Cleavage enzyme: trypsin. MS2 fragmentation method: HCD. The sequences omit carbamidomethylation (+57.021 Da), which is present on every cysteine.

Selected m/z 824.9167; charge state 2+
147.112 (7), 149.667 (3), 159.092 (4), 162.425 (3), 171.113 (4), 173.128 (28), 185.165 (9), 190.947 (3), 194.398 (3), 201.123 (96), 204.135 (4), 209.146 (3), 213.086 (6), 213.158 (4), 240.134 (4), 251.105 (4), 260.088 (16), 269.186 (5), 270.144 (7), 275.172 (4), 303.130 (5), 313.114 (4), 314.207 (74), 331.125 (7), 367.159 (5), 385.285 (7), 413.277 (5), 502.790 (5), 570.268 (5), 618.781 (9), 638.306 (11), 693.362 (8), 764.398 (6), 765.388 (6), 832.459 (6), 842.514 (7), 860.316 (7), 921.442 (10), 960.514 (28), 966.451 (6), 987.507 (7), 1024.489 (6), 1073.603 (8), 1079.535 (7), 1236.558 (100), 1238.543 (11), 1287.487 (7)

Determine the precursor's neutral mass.
1647.819 Da, where the mass equals 2 times (m/z − 1.00728).

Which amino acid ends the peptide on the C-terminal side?
K (lysine).

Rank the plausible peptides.
TVLVPDMEASCSLVK, confident, 99%

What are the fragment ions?
y1 at 147.11 | a2 at 173.13 | int VL-28 at 185.17 | b2 at 201.12 | int PD at 213.09 | int VL at 213.16 | b3 at 314.21 | b4 at 413.28 | y10^2+ at 570.27 | y11^2+ at 618.78 | y6 at 693.36 | y7 at 764.40 | y14-18^2+ at 765.39 | y9 at 1024.49 | y11 at 1236.56